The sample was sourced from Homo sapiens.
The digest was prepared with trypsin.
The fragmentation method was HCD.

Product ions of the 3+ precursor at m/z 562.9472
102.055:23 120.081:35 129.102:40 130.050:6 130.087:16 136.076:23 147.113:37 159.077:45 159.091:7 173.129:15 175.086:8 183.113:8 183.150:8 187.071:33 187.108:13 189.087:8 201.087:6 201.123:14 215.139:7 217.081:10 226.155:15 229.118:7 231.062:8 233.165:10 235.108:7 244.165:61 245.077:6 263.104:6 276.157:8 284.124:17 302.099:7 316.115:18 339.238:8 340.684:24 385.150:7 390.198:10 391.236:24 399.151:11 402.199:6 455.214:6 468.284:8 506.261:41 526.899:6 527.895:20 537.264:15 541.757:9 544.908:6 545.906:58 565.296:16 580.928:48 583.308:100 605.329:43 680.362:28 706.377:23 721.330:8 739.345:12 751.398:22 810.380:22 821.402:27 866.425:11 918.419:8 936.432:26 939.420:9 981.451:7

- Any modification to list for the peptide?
  Yes. To report: deamidation on N8.

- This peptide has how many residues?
  15 residues long.

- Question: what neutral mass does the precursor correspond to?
  Computed: 1685.820 Da. Method: (m/z − 1.00728) × 3.

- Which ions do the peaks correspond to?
  147.113 y1 +K, 244.165 y2 +P, 391.236 y3 +F, 506.261 y4 +D, 605.329 y5 +V, 706.377 y6 +T, 821.402 y7 +D, 936.432 y8 +N[Deamidated], 226.155 b2 +KP, 339.238 b3 +I, 468.284 b4 +E, 583.308 b5 +D, 680.362 b6 +P, 340.684 b6²⁺, 751.398 b7 +A, 866.425 b8 +N[Deamidated], 981.451 b9 +D, 541.757 b10²⁺ +T, 129.102 y1-H2O, 130.087 y1-NH3, 402.199 y7-H2O²⁺, 918.419 y8-H2O, 565.296 b5-H2O, 159.077 int AN[Deamidated]-CO, 173.129 int TV-CO, 183.113 int TV-H2O, 187.071 int AN[Deamidated], 189.087 int DT-CO, 201.123 int TV, 217.081 int DT, 231.062 int N[Deamidated]D, 235.108 int DF-CO, 245.077 int ED, 263.104 int DF, 284.124 int DPA, 302.099 int AN[Deamidated]D, 399.151 int DPAN[Deamidated], 455.214 int PIED, 102.055 imm(E), 120.081 imm(F)

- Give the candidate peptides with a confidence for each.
  KPIEDPAN[Deamidated]DTVDFPK (0.99)